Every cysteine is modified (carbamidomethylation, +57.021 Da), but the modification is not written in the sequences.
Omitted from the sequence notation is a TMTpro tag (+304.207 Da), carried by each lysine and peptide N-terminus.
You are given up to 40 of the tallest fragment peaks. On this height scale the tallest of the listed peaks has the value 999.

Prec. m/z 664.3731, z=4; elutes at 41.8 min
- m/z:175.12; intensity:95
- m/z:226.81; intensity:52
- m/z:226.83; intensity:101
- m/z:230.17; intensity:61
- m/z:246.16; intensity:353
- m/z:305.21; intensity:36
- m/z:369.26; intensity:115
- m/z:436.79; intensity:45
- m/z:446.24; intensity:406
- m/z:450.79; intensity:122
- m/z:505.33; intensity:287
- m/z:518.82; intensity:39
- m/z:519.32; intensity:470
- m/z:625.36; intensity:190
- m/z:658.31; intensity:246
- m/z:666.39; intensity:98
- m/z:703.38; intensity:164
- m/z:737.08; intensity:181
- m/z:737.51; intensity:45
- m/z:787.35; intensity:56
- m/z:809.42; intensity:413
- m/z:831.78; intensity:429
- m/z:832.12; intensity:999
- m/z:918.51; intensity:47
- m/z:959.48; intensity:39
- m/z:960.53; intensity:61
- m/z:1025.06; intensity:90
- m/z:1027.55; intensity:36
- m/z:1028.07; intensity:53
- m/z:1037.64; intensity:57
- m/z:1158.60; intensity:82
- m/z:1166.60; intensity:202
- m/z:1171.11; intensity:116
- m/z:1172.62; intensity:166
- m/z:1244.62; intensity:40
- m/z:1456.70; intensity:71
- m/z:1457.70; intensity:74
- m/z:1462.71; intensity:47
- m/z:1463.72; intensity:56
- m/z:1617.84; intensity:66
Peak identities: {"175.12": "y1 +R", "246.16": "y2 +A", "446.24": "y4 +AE", "658.31": "y6 +PD", "787.35": "y7 +E", "703.38": "y10^2 +VSK", "1617.84": "y12 +PD", "809.42": "y12^2", "959.48": "y14^2 +YH", "737.51": "b1 +K", "369.26": "b1^2", "450.79": "b2^2 +Y", "1037.64": "b3 +H", "519.32": "b3^2", "625.36": "b5^2 +PD", "666.39": "b9^3", "737.08": "b11^3 +PD", "960.53": "int. PDVSKE", "305.21": "intact tag"}
Proposed peptides:
#1 KYHPDVSKEPDAEAR: 0.99
Modifications: only the fixed ones | Formula: C99[13C]21H191N25[15N]6O35 | Error: -0.5 ppm | Explained intensity: 51% | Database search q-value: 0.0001 | Measured neutral mass: 2653.463 Da | Residues whose order the peaks leave open: P4-D5, V6-K8, P10-D11, A12-E13

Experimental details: The sample was digested using trypsin. Note that the instrument was Orbitrap Fusion Lumos.